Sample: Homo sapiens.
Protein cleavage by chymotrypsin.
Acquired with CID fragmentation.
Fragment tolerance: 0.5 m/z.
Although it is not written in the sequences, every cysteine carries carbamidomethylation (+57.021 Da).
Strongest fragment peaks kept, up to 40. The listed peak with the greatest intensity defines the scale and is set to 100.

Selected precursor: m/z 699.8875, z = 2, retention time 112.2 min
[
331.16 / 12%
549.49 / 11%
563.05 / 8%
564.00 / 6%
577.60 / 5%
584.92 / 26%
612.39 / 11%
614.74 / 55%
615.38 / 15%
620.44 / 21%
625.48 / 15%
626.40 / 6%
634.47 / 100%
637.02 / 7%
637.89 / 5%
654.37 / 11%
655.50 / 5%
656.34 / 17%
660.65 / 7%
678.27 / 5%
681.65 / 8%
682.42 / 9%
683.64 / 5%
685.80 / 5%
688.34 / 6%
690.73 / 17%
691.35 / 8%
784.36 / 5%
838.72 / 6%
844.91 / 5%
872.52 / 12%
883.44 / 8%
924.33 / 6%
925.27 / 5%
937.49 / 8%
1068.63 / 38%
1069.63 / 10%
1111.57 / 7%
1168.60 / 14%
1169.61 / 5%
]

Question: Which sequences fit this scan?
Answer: AVCPDLKVDLGVL
P(correct): 0.99

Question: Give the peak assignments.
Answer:
| m/z | ion |
|---|---|
| 634.47 | b12^2 |
| 614.74 | y11^2 |
| 1068.63 | y10 |
| 584.92 | b11^2 |
| 690.73 | parent-H2O^2 |
| 656.34 | b6 |
| 615.38 | y6 |
| 1168.60 | b11 |
| 331.16 | b3 |
| 1069.63 | y10 iso1 |
| 883.44 | b8 |
| 1111.57 | b10 |
| 1169.61 | b11 iso1 |
| 784.36 | b7 |